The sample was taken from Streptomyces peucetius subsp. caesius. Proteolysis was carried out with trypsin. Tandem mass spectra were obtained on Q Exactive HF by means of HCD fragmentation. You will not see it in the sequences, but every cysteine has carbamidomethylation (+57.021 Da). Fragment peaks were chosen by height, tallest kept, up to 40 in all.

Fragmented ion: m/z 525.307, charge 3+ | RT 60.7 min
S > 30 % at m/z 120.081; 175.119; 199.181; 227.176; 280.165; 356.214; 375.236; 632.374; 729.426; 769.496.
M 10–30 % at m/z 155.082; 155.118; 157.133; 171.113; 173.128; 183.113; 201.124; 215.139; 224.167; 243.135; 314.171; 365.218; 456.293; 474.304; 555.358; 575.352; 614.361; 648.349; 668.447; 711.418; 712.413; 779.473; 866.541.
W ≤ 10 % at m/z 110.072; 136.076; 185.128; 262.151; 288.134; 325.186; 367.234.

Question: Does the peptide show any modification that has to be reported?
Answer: No.

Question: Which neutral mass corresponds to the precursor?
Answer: The value is 1572.899 Da, the product of (m/z − 1.00728) and 3.

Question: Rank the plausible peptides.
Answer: LLLEFSAAPGTVLSR [firm, 99%]

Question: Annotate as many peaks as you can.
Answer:
m/z 120.081: immonium F
m/z 155.082: int(PG)
m/z 173.128: int(TV-CO)
m/z 175.119: y1
m/z 183.113: int(TV-H2O)
m/z 199.181: a2
m/z 201.124: int(TV)
m/z 215.139: int(LE-CO)
m/z 227.176: b2
m/z 243.135: int(LE)
m/z 262.151: y2
m/z 356.214: y7-H2O++
m/z 365.218: y7++
m/z 375.236: y3
m/z 456.293: y4-H2O
m/z 474.304: y4
m/z 575.352: y5
m/z 614.361: y6-H2O
m/z 632.374: y6
m/z 711.418: y7-H2O
m/z 729.426: y7

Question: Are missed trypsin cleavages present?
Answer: No missed cleavages.